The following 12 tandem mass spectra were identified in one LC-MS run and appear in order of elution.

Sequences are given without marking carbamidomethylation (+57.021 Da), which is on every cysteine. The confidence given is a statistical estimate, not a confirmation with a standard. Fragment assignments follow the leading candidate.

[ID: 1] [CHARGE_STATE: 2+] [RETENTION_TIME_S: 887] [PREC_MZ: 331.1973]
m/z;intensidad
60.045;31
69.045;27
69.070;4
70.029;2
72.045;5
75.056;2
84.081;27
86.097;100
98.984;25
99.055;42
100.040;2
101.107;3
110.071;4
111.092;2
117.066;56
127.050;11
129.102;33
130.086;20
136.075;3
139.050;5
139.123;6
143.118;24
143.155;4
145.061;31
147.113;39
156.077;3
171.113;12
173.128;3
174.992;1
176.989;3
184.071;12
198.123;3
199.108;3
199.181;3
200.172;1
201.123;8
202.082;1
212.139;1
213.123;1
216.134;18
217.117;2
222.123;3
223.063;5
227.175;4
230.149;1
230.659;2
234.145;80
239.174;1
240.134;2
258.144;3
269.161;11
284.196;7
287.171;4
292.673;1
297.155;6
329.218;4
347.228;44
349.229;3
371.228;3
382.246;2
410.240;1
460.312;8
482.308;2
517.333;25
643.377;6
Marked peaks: 60.045 is immonium S, 84.081 is immonium K-NH3, 86.097 is immonium L/I, 101.107 is immonium K, 117.066 is a2, 127.050 is b2-H2O, 129.102 is y1-H2O, 130.086 is y1-NH3, 143.118 is int GI-CO, 145.061 is b2, 147.113 is y1, 171.113 is int GI, 173.128 is int IS-CO, 184.071 is b3-H2O, 199.181 is int II-CO, 201.123 is int IS, 202.082 is b3, 216.134 is y2-H2O, 217.117 is y2-NH3, 227.175 is int II, 230.659 is y4²⁺, 234.145 is y2, 240.134 is int SGI-H2O, 258.144 is int SGI, 284.196 is int GII, 297.155 is b4-H2O, 329.218 is y3-H2O, 347.228 is y3, 371.228 is int SGII, 410.240 is b5-H2O, 460.312 is y4, 517.333 is y5
Best match: GSGIISK 99%
Calculated monoisotopic mass: 660.3806 Da

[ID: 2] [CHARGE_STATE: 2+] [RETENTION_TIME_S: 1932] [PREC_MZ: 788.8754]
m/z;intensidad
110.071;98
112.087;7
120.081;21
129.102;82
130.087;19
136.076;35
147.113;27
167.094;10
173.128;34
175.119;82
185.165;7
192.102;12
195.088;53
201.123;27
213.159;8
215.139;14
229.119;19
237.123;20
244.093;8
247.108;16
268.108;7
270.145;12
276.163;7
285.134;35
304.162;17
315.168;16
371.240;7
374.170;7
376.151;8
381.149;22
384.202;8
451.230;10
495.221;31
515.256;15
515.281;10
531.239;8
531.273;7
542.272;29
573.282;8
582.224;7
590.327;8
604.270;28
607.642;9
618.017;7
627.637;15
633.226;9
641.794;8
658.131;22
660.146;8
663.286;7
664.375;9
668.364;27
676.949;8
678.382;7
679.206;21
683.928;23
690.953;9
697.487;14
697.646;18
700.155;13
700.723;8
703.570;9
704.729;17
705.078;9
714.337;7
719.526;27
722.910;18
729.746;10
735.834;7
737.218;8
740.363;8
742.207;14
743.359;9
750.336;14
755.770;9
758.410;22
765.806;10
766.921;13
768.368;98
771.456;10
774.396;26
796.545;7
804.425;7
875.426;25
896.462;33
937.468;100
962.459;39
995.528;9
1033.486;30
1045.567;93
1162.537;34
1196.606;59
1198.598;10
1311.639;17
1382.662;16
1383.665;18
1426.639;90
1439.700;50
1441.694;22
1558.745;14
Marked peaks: 110.071 is immonium H, 112.087 is immonium R-NH3, 120.081 is immonium F, 136.076 is immonium Y, 167.094 is a2, 175.119 is y1, 195.088 is b2, 244.093 is int GAD, 374.170 is int PEF, 381.149 is b4, 542.272 is y4, 582.224 is b7, 663.286 is b8-H2O, 768.368 is y6, 896.462 is y7, 995.528 is y8, 1196.606 is y11, 1311.639 is y12, 1382.662 is y13, 1383.665 is y13 isotope, 1439.700 is y14
Best match: HGADGGSVKPEFYGR 99%
Calculated monoisotopic mass: 1575.7430 Da

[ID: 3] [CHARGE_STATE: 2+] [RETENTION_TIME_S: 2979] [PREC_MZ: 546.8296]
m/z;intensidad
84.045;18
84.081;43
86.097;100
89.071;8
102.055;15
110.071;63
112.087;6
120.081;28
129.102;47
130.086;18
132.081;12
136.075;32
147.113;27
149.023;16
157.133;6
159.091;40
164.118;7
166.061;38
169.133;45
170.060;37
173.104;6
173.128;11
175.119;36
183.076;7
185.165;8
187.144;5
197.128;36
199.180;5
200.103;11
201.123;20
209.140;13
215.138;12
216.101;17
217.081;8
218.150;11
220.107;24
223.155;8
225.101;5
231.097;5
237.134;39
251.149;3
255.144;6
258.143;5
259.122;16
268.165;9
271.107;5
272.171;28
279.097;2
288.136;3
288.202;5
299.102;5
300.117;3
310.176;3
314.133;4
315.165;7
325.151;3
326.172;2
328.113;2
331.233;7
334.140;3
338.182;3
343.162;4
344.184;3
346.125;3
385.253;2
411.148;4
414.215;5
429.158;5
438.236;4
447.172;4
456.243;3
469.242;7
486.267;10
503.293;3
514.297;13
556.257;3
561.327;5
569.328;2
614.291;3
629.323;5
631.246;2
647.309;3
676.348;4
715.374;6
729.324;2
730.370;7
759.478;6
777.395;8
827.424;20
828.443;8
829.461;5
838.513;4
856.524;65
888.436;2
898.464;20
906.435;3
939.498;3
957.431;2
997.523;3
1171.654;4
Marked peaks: 86.097 is immonium L/I, 110.071 is immonium H, 112.087 is immonium R-NH3, 175.119 is y1, 209.140 is a2, 237.134 is b2, 288.202 is y2, 343.162 is int PSAS, 456.243 is int PSASI, 569.328 is int PSASII, 759.478 is y7, 838.513 is y8-H2O, 856.524 is y8
Best match: VHPSASIILR 90%
Calculated monoisotopic mass: 1091.6451 Da
Probably co-isolated: WETDTELAK [z=2] - 147.113 is y1, 218.150 is y2, 331.233 is y3, 561.327 is y5, 676.348 is y6, 777.395 is y7, 906.435 is y8

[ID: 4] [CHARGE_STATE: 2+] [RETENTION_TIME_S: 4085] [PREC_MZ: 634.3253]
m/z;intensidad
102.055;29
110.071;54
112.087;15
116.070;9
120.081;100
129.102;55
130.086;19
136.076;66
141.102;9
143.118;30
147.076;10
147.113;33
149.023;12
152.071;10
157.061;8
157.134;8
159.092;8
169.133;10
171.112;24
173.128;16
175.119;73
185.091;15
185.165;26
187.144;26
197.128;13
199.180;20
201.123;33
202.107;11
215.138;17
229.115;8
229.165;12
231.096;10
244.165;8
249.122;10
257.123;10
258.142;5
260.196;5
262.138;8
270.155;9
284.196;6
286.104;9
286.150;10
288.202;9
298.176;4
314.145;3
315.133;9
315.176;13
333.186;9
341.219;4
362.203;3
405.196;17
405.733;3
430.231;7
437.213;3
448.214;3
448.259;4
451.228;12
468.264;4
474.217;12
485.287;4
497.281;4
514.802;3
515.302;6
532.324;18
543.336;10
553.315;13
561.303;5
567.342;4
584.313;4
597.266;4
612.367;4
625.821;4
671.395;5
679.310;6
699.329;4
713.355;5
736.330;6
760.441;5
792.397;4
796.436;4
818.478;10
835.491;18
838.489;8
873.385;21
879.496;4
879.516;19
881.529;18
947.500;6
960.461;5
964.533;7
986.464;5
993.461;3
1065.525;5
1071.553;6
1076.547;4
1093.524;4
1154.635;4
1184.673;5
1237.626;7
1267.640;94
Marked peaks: 102.055 is immonium E, 112.087 is immonium R-NH3, 120.081 is immonium F, 147.076 is a2, 157.061 is b2-H2O, 175.119 is y1, 286.104 is b3-H2O, 288.202 is y2, 515.302 is y4-NH3, 532.324 is y4, 671.395 is y5-NH3, 736.330 is b6, 835.491 is y6, 947.500 is y7-NH3, 964.533 is y7, 1076.547 is y8-NH3, 1093.524 is b9, 1267.640 is prec
Best match: SSEEFRPFLR 99%
Calculated monoisotopic mass: 1266.6357 Da

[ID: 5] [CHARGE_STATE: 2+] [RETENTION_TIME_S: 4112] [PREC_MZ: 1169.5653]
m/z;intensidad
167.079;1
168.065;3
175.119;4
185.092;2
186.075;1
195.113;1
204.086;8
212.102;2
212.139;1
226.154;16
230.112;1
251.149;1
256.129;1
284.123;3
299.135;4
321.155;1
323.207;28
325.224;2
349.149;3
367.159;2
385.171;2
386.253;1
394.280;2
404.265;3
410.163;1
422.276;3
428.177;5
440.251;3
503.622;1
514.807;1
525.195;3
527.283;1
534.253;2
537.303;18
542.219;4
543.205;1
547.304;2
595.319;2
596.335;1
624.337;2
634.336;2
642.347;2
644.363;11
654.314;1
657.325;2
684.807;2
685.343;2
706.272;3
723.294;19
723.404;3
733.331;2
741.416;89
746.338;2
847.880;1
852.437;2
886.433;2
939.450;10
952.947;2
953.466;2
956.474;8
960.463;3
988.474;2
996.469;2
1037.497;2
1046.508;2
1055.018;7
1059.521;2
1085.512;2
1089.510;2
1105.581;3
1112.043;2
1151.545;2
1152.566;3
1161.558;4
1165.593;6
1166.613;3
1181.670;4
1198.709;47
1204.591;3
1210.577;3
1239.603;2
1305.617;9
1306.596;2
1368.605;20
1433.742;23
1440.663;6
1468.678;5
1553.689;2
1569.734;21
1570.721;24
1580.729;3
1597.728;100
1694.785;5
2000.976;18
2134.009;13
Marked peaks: 195.113 is int PP, 212.102 is b3-H2O, 226.154 is int PK, 230.112 is b3, 284.123 is int PGE, 323.207 is int PPK, 325.224 is int PKV, 385.171 is int PGET, 422.276 is int PPKV, 440.251 is int PKVD, 527.283 is int PKVDS, 537.303 is int PPKVD, 547.304 is y5, 624.337 is int PPKVDS, 644.363 is y6, 723.404 is y7-H2O, 741.416 is y7, 847.880 is b16²⁺, 852.437 is y8-H2O, 939.450 is b10-NH3, 956.474 is b10, 960.463 is b18²⁺, 1046.508 is y19-NH3²⁺, 1055.018 is y19²⁺, 1151.545 is b12-NH3, 1152.566 is y10-H2O, 1305.617 is b13, 1468.678 is b14, 1569.734 is a15, 1597.728 is b15, 1694.785 is b16, 2000.976 is b19-H2O, 2134.009 is b20
Best match: SAAPGETVSRPDHYEPPKVDSV 90%
Calculated monoisotopic mass: 2337.1237 Da

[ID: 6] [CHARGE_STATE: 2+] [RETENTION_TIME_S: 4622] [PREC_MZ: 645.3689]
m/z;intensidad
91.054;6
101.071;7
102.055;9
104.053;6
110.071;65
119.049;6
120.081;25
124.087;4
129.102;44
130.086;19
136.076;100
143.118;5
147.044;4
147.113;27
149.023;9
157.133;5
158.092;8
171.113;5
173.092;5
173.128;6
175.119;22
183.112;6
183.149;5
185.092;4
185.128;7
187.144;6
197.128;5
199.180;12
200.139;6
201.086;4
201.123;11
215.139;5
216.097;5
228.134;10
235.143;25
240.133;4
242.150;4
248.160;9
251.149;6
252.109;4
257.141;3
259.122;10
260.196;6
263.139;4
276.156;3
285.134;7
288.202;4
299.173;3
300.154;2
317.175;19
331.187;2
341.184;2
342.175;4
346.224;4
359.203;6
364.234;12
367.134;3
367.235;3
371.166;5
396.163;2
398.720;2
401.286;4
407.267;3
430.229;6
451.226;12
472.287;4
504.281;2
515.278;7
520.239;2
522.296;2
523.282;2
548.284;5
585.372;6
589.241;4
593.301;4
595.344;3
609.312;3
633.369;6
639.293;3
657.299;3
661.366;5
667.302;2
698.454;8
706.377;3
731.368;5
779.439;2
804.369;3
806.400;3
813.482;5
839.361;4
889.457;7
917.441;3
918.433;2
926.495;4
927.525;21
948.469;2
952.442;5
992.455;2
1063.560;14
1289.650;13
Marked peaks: 102.055 is immonium E, 110.071 is immonium H, 120.081 is immonium F, 129.102 is y1-H2O, 130.086 is y1-NH3, 147.113 is y1, 199.180 is a2, 260.196 is y2, 346.224 is b3-H2O, 364.234 is b3, 407.267 is y3, 504.281 is y4-H2O, 520.239 is int FEKD, 522.296 is y4, 523.282 is y8-H2O²⁺, 633.369 is y5-NH3, 779.439 is y6, 926.495 is y7, 1063.560 is y8
Best match: IIHFEKDFLK 99%
Calculated monoisotopic mass: 1288.7180 Da

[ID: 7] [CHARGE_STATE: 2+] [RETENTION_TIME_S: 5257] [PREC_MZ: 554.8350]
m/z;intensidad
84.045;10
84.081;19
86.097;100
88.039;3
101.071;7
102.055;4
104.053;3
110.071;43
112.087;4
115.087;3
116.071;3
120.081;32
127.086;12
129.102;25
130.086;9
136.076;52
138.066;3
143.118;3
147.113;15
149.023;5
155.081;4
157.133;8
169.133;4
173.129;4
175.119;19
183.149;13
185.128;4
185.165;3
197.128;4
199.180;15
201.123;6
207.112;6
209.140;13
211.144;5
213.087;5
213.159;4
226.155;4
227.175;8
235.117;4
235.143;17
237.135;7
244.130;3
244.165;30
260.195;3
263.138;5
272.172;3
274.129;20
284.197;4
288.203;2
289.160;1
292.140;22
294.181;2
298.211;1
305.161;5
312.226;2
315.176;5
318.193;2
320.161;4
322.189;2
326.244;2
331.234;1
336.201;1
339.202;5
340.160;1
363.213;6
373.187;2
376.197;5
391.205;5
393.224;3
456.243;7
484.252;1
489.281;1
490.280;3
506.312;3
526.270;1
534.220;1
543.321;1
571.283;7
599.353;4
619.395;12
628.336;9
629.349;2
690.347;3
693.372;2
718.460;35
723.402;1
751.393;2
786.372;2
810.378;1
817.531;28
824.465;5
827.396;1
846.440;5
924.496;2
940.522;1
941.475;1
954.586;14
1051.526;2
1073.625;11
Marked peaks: 86.097 is immonium L/I, 110.071 is immonium H, 112.087 is immonium R-NH3, 120.081 is immonium F, 127.086 is a2, 155.081 is b2, 157.133 is int LA-CO, 175.119 is y1, 185.128 is int LA, 185.165 is int VL-CO, 199.180 is int LL-CO, 209.140 is int HV-CO, 213.159 is int VL, 227.175 is int LL, 235.117 is int PH, 237.135 is int HV, 274.129 is b3-H2O, 292.140 is b3, 298.211 is int LLA, 305.161 is y2-NH3, 312.226 is int VVL, 322.189 is y2, 326.244 is int VLL, 336.201 is int HVV, 363.213 is a4, 376.197 is y3-NH3, 391.205 is b4, 393.224 is y3, 489.281 is y4-NH3, 490.280 is b5, 506.312 is y4, 619.395 is y5, 718.460 is y6, 817.531 is y7, 954.586 is y8
Best match: GPHVVLLAFR 99%
Calculated monoisotopic mass: 1107.6553 Da

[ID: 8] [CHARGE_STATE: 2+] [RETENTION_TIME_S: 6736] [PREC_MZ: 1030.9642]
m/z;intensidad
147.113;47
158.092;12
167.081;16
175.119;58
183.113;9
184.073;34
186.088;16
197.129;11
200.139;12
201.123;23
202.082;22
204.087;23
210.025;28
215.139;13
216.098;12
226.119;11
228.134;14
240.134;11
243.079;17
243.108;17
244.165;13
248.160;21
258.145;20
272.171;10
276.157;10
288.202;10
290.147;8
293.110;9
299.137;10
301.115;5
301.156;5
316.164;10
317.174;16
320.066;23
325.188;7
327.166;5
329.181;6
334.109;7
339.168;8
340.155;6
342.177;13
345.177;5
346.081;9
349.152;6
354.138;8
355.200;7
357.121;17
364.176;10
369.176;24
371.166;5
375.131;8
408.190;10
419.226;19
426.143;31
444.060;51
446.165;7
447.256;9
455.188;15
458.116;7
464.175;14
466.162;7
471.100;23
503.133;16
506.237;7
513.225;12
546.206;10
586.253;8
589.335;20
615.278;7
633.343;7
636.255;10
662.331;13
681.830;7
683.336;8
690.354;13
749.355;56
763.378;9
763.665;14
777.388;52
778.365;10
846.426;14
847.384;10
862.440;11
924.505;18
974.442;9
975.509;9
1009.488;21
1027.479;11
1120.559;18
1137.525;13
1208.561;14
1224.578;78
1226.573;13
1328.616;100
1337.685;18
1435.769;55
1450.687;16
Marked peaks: 147.113 is y1, 243.079 is b2-H2O, 248.160 is y2, 357.121 is b3-H2O, 375.131 is b3, 589.335 is y5, 846.426 is y7, 1009.488 is y8, 1224.578 is y10, 1337.685 is y11
Best match: EMNSFDISQYEQNQVTK 99%
Calculated monoisotopic mass: 2059.9157 Da

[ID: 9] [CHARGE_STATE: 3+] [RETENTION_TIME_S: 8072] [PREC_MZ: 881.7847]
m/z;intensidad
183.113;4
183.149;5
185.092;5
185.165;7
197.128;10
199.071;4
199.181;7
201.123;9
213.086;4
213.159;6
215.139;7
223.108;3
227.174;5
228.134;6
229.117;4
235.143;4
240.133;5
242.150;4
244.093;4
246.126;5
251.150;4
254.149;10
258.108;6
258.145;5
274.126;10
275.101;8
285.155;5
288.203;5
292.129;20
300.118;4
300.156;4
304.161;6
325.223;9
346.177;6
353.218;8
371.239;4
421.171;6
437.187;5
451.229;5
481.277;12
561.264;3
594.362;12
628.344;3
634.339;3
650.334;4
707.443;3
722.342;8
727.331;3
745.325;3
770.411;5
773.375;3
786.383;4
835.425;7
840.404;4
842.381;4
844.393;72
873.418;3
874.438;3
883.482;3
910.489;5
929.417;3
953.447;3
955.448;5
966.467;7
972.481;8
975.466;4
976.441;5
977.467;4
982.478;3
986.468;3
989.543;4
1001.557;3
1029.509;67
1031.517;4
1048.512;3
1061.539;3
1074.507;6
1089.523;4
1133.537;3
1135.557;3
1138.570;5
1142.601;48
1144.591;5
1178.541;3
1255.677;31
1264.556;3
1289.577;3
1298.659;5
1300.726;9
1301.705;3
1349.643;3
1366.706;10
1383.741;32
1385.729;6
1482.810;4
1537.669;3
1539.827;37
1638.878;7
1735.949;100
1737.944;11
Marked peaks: 197.128 is int PV, 199.181 is int II-CO, 227.174 is int II, 228.134 is int VQ, 242.150 is int QI, 254.149 is int PVG, 258.108 is int QE, 275.101 is b2-NH3, 285.155 is int GVQ, 292.129 is b2, 300.156 is int EGL, 304.161 is y2, 353.218 is int PVGV, 421.171 is b3, 481.277 is int PVGVQ, 561.264 is y4, 594.362 is int PVGVQI, 628.344 is y10²⁺, 770.411 is y13²⁺, 844.393 is y6, 972.481 is y7, 1029.509 is y8, 1142.601 is y9, 1255.677 is y10, 1366.706 is y11-NH3, 1383.741 is y11, 1482.810 is y12, 1539.827 is y13, 1638.878 is y14, 1735.949 is y15
Best match: YQETSEGLPVGVQIIGKPWQEER 99%
Calculated monoisotopic mass: 2642.3340 Da

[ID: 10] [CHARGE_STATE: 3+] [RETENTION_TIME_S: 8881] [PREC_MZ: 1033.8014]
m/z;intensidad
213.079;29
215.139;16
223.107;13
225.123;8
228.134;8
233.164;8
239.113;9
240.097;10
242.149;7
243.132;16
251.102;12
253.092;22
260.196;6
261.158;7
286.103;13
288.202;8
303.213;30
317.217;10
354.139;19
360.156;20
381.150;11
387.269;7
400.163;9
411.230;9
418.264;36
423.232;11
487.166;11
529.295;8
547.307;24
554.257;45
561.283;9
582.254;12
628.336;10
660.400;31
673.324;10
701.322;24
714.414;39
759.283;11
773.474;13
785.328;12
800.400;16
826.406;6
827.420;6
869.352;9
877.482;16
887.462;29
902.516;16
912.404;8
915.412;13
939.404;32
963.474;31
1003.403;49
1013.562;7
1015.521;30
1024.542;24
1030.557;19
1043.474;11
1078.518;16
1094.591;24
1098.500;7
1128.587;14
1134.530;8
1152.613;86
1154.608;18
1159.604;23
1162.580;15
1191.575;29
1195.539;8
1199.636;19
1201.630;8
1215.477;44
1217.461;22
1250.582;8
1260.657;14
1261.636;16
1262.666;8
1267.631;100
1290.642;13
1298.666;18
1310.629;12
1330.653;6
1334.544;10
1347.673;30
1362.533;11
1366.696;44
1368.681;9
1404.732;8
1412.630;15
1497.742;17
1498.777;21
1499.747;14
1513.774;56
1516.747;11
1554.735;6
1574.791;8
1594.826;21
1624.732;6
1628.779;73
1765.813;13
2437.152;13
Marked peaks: 215.139 is a2, 225.123 is b2-H2O, 243.132 is b2, 303.213 is y2, 547.307 is y4-H2O, 826.406 is y6, 963.474 is y7, 1078.518 is y8, 1134.530 is y18²⁺, 1191.575 is y9, 1290.642 is y10, 1334.544 is b12-H2O
Best match: ELGSECGVEFDEENTLVIDHFNFDKR 90%
Calculated monoisotopic mass: 3098.3927 Da

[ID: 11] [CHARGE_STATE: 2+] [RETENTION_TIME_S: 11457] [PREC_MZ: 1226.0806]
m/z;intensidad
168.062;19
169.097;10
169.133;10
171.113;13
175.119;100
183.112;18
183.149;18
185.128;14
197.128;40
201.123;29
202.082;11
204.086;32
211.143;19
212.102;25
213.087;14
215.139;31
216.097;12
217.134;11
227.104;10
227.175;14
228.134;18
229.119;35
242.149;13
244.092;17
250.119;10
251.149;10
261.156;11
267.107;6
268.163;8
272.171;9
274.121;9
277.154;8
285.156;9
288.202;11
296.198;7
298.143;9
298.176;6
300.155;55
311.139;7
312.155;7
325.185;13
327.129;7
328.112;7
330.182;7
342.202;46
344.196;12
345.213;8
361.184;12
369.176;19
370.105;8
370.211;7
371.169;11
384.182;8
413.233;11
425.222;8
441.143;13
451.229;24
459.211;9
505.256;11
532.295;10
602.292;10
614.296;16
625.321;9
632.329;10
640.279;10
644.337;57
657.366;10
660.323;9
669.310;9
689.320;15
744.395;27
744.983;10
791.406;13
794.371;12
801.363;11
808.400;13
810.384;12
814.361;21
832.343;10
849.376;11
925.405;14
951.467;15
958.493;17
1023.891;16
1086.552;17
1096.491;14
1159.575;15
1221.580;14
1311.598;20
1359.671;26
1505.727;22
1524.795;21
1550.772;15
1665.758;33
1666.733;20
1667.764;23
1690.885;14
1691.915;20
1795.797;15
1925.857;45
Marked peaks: 175.119 is y1, 227.175 is b2, 342.202 is b3, 614.296 is y5-NH3, 657.366 is b6, 744.395 is y6, 1086.552 is y9, 1505.727 is y13, 1665.758 is y14, 1925.857 is y16
Best match: LLDLAMECFNSAENVIQQAER 90%
Calculated monoisotopic mass: 2450.1570 Da

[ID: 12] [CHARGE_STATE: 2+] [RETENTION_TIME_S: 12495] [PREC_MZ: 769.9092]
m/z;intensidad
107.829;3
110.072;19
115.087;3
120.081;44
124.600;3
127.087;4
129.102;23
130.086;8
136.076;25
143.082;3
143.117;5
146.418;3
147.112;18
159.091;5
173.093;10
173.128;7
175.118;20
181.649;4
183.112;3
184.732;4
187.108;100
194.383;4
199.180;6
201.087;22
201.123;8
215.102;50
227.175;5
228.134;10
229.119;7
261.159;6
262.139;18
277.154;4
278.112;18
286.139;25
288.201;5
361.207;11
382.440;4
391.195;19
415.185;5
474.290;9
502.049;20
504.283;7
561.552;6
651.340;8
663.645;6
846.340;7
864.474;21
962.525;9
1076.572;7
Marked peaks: 120.081 is immonium F, 129.102 is y1-H2O, 130.086 is y1-NH3, 136.076 is immonium Y, 147.112 is y1, 173.093 is int AE-CO, 187.108 is a2, 199.180 is int IL-CO, 201.087 is int AE, 215.102 is b2, 227.175 is int IL, 228.134 is int NI, 261.159 is int FL, 262.139 is y2, 277.154 is int LY, 278.112 is int YN, 286.139 is b3, 361.207 is y3, 391.195 is int LYN, 415.185 is b4, 474.290 is y4, 504.283 is int LYNI, 864.474 is y7
Best match: DVAEFLYNILVDK 99%
Calculated monoisotopic mass: 1537.8028 Da

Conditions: Taxonomy: Schistosoma mansoni. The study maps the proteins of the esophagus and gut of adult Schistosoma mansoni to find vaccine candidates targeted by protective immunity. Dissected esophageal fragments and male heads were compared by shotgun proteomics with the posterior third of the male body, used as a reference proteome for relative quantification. Conditions of this sample: material: male posterior third (back end); time: adult, 45 days after mouse infection; sex: male. Protease used: trypsin.